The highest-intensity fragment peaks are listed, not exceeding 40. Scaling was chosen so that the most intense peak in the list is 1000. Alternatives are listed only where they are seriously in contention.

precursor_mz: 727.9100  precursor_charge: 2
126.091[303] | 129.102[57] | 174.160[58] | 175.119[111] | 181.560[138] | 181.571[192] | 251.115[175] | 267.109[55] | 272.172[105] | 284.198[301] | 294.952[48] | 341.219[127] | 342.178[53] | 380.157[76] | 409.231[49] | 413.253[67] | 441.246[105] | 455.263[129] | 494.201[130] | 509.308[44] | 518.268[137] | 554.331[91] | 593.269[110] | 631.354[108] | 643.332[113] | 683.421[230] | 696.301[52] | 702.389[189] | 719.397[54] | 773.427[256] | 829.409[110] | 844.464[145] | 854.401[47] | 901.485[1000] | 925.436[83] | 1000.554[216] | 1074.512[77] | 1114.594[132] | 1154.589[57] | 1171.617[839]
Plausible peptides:
1. LK[Acetyl]GNVGAAALGNATR, high
Modified residues: acetylation on K2; Elemental formula: C61H107N21O20; Theoretical neutral mass: 1453.8001 Da; Mass error: +3.7 ppm; Explained intensity: 68%; Bonds covered: 10 of 14; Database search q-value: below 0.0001; From protein: Protein MPE1 (MPE1, P35728); Residues: 89-103; Organism: Saccharomyces cerevisiae; Neutral mass: 1453.805 Da
Ions assigned:
126.091[303] (immonium K(ac)-NH3) | 129.102[57] (unknown) | 174.160[58] (unknown) | 175.119[111] (y1) | 181.560[138] (unknown) | 181.571[192] (unknown) | 251.115[175] (unknown) | 267.109[55] (unknown) | 272.172[105] (unknown) | 284.198[301] (b2) | 294.952[48] (unknown) | 341.219[127] (b3) | 342.178[53] (int(K[Acetyl]GN)) | 380.157[76] (unknown) | 409.231[49] (unknown) | 413.253[67] (unknown) | 441.246[105] (int(K[Acetyl]GNV)) | 455.263[129] (b4) | 494.201[130] (unknown) | 509.308[44] (unknown) | 518.268[137] (y5) | 554.331[91] (b5) | 593.269[110] (unknown) | 631.354[108] (y6) | 643.332[113] (unknown) | 683.421[230] (unknown) | 696.301[52] (unknown) | 702.389[189] (y7) | 719.397[54] (prec-NH3^2+) | 773.427[256] (y8) | 829.409[110] (unknown) | 844.464[145] (y9) | 854.401[47] (unknown) | 901.485[1000] (y10) | 925.436[83] (unknown) | 1000.554[216] (y11) | 1074.512[77] (unknown) | 1114.594[132] (y12) | 1154.589[57] (y13-NH3) | 1171.617[839] (y13)

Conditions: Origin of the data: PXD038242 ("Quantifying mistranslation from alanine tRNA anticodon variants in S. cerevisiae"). Taxon: Saccharomyces cerevisiae. Bead-beating lysis, reduction/alkylation, LysC digestion (or Sulfo-NHS acetylation plus trypsin for Lys variants), C18 stage-tip desalting; C18 nanoLC 95-min gradient, Orbitrap Eclipse data-dependent HCD MS/MS. Recorded for this sample: material: cells; medium: medium lacking leucine and uracil. The protease used was trypsin. Which instrument and fragmentation? Orbitrap Eclipse and HCD.